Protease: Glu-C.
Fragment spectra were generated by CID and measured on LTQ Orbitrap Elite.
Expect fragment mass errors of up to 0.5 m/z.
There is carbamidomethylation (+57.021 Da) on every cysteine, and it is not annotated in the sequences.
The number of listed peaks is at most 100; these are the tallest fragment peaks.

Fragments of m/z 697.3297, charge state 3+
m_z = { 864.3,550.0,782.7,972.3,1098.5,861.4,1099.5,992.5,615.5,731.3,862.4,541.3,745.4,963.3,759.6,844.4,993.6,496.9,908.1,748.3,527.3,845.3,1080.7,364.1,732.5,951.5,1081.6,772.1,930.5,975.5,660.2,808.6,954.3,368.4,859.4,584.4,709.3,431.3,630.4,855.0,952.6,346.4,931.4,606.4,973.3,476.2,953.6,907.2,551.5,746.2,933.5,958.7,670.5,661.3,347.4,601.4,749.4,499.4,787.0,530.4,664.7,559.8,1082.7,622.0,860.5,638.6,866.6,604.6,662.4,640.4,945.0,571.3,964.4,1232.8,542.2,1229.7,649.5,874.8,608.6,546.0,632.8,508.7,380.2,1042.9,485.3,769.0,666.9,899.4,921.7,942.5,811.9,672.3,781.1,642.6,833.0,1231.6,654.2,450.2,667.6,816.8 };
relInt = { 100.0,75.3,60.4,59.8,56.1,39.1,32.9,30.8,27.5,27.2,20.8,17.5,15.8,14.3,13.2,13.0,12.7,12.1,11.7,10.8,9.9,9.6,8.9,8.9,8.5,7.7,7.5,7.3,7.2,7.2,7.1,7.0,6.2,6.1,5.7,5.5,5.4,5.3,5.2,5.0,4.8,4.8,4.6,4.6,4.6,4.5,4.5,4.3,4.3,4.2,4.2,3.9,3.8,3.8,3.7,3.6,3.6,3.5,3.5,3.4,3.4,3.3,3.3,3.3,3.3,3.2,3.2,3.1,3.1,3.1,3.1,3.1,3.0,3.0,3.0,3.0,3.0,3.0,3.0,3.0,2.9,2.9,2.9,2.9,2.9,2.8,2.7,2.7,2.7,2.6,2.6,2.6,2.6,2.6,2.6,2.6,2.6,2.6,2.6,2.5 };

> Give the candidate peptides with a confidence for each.
1. ALNCAAFIMPAAKGFYSEE (almost certain, 99%)

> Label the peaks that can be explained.
y3 (364.1) | b9 2+ (496.9) | y4 (527.3) | y10 2+ (550.0) | b6 (601.4) | y11 2+ (615.5) | y6 (731.3) | y6 isotope (732.5) | y13 2+ (745.4) | b7 (748.3) | b7 isotope (749.4) | b15 2+ (782.7) | b8-NH3 (844.4) | y7 (859.4) | y7 isotope (860.5) | b8 (861.4) | b8 isotope (862.4) | b16 2+ (864.3) | y8 (930.5) | y8 isotope (931.4) | b18-H2O 2+ or b18-NH3 2+ (963.3) | b18 2+ (972.3) | b9 (992.5) | b9 isotope (993.6) | y10 (1098.5) | y10 isotope (1099.5) | b12 (1231.6)

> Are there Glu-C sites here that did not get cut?
missed=1; after E18.

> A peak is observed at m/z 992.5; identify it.
The peak at m/z 992.5 is b9: the first 9 residues (ALNCAAFIM), charge 1+.

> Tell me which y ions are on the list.
y3, y4, y6, y7, y8, y10, y11 and y13.